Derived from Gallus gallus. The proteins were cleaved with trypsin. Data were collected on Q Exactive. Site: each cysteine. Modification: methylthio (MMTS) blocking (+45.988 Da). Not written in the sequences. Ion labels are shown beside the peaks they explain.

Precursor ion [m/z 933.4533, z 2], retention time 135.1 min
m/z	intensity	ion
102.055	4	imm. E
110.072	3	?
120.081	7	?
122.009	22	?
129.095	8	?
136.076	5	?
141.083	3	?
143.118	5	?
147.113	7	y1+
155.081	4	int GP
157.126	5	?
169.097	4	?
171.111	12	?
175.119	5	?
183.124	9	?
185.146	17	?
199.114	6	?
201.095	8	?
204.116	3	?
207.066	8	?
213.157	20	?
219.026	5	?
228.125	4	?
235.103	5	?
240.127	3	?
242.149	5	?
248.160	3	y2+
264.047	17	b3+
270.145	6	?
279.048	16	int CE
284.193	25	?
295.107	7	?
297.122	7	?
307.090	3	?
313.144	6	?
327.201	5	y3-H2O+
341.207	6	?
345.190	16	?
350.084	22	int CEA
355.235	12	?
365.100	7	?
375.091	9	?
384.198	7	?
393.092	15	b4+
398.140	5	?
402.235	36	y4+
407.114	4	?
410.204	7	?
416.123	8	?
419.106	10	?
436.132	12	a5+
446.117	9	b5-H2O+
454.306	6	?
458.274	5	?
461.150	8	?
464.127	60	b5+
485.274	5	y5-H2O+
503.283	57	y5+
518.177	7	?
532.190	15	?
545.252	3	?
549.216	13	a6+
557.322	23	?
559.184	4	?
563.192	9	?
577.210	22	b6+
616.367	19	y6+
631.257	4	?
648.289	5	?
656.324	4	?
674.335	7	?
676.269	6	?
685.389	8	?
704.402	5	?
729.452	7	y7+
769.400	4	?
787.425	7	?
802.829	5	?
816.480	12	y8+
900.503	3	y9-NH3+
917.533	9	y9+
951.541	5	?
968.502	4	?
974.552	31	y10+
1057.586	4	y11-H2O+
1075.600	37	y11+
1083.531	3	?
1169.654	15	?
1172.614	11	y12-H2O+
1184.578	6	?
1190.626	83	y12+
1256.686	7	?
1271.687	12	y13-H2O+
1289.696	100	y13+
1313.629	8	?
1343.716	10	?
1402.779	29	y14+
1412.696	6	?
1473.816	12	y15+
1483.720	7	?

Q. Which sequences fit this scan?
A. GGCEAIVDTGTSLITGPTK - firm

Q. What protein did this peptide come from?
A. Cathepsin D (CTSD, Q05744), residues 276 to 294.

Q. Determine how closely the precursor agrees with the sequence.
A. The mass error is +0.5 ppm, as the calculated m/z is 933.4528.

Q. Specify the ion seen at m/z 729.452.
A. Identity of m/z 729.452: y7+ - the last 7 residues (LITGPTK), charge 1+.